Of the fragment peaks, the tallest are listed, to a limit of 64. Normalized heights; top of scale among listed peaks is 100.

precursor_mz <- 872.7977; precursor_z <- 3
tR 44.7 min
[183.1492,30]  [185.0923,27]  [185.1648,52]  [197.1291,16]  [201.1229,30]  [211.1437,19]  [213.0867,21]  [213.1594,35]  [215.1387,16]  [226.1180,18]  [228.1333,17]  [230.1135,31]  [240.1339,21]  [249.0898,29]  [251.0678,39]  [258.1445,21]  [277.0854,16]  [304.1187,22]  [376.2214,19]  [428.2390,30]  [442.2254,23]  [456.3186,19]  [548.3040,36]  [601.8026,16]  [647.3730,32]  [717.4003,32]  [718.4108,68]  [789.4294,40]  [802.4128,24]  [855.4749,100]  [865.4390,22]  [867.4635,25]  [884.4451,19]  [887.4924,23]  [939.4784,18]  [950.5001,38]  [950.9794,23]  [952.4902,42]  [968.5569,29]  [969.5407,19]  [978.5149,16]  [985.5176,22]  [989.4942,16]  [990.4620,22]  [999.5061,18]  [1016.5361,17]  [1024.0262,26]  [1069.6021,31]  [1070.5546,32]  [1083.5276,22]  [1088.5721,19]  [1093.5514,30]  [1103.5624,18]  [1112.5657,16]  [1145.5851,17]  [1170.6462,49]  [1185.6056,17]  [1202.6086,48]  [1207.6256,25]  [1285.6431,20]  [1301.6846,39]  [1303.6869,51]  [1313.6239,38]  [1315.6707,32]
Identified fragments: {"376.2214": "y3 +TQK", "548.3040": "y5 +TA", "647.3730": "y6 +V", "718.4108": "y7 +A", "855.4749": "y8 +H", "428.2390": "y8^2", "968.5569": "y9 +I", "1069.6021": "y10 +T", "1170.6462": "y11 +T", "1301.6846": "y12 +M", "865.4390": "y16^2", "950.5001": "y18^2 +GI", "1024.0262": "y19^2 +F", "213.1594": "b2 +VL", "442.2254": "b4 +ND", "717.4003": "b6 +KF", "887.4924": "b8 +GI", "1016.5361": "b9 +E", "1145.5851": "b10 +E", "1202.6086": "b11 +G", "601.8026": "b11^2", "1315.6707": "b12 +L", "985.5176": "b18^2", "258.1445": "y2-NH3", "999.5061": "b9-NH3", "1112.5657": "b21-NH3^2", "185.1648": "a2", "197.1291": "TI-H2O internal", "201.1229": "VT internal", "215.1387": "TI internal", "228.1333": "LN internal", "230.1135": "TQ internal"}
Best candidate: VLNDKFGIEEGLMTTIHAVTATQK - secure
Mods: none
Molecular formula: C115H190N30O37S
Calculated mass: 2615.3629 Da
Mass error: +3.2 ppm
Matched intensity: 56%
Cleavages seen: 17 of 23
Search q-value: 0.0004
Neutral mass: 2615.371 Da

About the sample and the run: Organism: Pocillopora acuta. Conditions of this sample: material: whole larvae (pool of 10); time: planula larva. Digest: trypsin. Instrument and fragmentation method: Q Exactive HF, HCD.